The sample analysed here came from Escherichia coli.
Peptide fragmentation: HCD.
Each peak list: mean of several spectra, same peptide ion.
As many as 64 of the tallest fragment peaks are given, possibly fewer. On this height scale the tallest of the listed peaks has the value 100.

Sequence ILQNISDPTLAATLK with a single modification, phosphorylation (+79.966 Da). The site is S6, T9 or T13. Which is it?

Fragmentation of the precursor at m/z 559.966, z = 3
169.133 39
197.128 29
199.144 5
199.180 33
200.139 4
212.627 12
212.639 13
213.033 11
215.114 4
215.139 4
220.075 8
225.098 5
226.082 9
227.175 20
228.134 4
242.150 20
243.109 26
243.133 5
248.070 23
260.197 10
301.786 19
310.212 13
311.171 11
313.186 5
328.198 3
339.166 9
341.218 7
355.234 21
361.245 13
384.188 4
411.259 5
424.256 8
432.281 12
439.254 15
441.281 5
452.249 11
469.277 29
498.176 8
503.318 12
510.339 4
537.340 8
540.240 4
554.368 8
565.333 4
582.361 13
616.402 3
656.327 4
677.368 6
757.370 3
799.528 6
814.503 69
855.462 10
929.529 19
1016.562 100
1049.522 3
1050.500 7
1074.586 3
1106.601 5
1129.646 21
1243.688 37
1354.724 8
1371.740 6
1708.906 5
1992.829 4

Localization to S6 is in line with y8 at 814.503 and y9 at 929.529; localization to T9 is not. With the modification on S6 there is a fit to y3 at 361.245, y8 at 814.503 and y9 at 929.529; with it on T13 there is not. Answer: S6 (ILQNIS[Phospho]DPTLAATLK).

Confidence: confident, 98%
Identified fragments: a2 (199.18); b2 (227.18); y2 (260.20); b3 (355.23); y3 (361.25); y4 (432.28); a4 (441.28); b4-NH3 (452.25); b4 (469.28); y5 (503.32); a5 (554.37); b5-NH3 (565.33); b5 (582.36); y6 (616.40); y13-H3PO4²⁺ (677.37); y8 (814.50); y9 (929.53)